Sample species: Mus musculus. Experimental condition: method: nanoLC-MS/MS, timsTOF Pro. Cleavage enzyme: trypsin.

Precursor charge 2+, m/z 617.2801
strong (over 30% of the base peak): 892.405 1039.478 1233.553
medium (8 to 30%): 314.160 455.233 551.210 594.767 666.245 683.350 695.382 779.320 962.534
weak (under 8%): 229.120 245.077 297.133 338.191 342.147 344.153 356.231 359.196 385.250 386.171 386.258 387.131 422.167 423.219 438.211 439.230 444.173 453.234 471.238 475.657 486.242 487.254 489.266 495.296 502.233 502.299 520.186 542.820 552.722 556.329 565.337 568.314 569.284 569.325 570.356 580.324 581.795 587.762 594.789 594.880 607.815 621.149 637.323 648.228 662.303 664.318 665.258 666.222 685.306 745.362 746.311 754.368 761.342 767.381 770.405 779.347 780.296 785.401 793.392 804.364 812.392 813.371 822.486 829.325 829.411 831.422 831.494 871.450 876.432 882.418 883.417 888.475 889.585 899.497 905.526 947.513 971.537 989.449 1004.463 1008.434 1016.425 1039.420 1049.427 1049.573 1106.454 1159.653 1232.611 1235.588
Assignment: (cam)-HFILDEC(cam)DK, probability 80%; alternatively H(cam)FILDEC(cam)DK, probability 10%
From protein: Spliceosome RNA helicase Ddx39b (Ddx39b, Q9Z1N5)
Neutral mass: 1232.546 Da
Fragment assignments, assuming the first: 314.160 a2+ | 422.167 y3+ | 455.233 b3+ | 489.266 int. FILD | 551.210 y4+ | 568.314 b4+ | 648.228 y5-H2O+ | 666.245 y5+ | 683.350 b5+ | 779.320 y6+ | 812.392 b6+ | 892.405 y7+ | 1039.478 y8+ | 1233.553 precursor+